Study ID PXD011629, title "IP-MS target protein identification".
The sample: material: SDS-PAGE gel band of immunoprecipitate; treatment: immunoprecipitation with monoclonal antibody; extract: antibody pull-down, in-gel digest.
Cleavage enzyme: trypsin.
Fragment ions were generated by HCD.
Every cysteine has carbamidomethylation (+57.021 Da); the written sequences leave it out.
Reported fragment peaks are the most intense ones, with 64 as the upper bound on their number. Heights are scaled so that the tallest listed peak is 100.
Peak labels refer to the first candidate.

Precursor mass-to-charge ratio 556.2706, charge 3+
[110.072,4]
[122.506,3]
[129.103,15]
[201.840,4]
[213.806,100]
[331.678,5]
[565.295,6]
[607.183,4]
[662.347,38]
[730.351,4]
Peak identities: 565.30 y5; 662.35 y6; 331.68 y6++; 730.35 b7
Suggested sequence: KRDSDAGSSTPTTSTR
Est. probability: 60%
Could also be: another sequence or form [40%]